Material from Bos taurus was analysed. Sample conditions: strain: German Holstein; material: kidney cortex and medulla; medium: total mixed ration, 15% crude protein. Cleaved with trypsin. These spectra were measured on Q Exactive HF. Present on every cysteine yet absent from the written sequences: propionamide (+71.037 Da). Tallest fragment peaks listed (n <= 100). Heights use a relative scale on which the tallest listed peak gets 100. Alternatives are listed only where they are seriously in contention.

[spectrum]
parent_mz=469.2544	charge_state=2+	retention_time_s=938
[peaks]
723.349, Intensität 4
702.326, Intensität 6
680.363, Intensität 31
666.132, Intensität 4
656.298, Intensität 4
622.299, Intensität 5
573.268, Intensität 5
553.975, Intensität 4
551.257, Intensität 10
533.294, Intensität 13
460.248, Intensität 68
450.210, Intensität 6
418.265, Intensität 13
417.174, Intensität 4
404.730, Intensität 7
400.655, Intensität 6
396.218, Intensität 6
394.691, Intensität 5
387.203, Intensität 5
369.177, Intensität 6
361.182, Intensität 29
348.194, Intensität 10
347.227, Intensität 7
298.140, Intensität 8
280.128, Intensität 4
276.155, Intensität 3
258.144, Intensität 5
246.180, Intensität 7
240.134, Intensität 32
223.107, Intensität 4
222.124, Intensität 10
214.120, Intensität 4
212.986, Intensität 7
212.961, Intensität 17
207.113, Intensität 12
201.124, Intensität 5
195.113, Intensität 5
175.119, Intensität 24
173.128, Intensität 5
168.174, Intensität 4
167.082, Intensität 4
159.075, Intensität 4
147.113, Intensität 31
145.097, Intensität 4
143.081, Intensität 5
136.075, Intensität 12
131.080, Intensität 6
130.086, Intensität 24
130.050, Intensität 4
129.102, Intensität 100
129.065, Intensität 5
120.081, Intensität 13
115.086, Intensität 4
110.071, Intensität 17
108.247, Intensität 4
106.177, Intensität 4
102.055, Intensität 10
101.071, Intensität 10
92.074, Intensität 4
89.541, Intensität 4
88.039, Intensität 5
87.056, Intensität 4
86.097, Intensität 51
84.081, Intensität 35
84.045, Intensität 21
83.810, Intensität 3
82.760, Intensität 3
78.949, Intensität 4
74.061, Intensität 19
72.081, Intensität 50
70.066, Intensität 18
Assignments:
- y1+, 147.113
- y2+, 246.180
- y3+, 347.227
- y4+, 418.265
- y5+, 533.294
- y6+, 680.363
- y7++, 404.730
- b2+, 258.144
- y1-H2O+, 129.102
- y1-NH3+, 130.086
- y4-NH3++, 201.124
- y7-NH3++, 396.218
- b2-H2O+, 240.134
- b3-H2O+, 387.203
- b5-H2O+, 573.268
- a1+, 102.055
- prec-H2O++, 460.248
- imm(V), 72.081
- imm(T), 74.061
- imm(E-H2O), 84.045
- imm(K-NH3), 84.081
- imm(D), 88.039
- imm(F), 120.081
Candidate peptides:
1. EKFDATVK (firm)
Modifications: none
Intensity explained: 57%
Backbone bonds with an ion: 7 of 7
Protein: Carnitine O-palmitoyltransferase 2, mitochondrial (CPT2, Q2KJB7)
Neutral mass: 936.494 Da